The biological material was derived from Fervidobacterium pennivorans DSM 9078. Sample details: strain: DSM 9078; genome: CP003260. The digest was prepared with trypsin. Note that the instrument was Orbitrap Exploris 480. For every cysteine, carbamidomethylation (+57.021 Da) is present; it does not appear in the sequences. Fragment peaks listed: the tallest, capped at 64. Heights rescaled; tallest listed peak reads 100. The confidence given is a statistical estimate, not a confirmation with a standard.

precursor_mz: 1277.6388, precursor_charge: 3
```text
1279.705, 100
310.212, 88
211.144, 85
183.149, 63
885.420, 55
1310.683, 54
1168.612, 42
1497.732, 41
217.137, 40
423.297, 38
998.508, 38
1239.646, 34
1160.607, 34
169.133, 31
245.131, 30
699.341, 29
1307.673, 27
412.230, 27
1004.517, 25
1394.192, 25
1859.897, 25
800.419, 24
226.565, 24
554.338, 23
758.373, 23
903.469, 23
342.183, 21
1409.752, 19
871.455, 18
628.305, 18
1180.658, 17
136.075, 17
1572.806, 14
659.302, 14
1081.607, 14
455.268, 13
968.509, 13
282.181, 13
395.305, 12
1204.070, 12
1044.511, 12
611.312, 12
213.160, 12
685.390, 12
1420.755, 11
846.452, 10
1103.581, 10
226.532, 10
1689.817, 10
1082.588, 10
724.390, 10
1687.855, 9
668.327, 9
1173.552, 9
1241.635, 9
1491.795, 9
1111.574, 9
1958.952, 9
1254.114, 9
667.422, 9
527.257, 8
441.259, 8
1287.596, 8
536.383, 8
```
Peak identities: y4 412.230, y5 527.257, y6 628.305, y7 699.341, y8 885.420, y9 998.508, y11 1168.612, y12 1239.646, y13 1310.683, y14 1409.752, y15 1572.806, y16 1687.855, y18 1859.897, y19 1958.952, y24++ 1204.070, y28++ 1394.192, b2 245.131, b3 342.183, b4 455.268, b5 554.338, b6 667.422, a2 217.137, internal-PAL 282.181, internal-PIV 310.212, internal-PIVI 423.297, internal-PIVIFD 685.390, imm(Y) 136.075
Top hit: IMPIVIFDDPALVGGNGYVGDDYVAAGIIWATDHGAK
Confidence in the match: 99%
Mods: none; Calculated mass: 3829.9025 Da; Precursor mass error: -2.1 ppm; Neutral mass: 3829.895 Da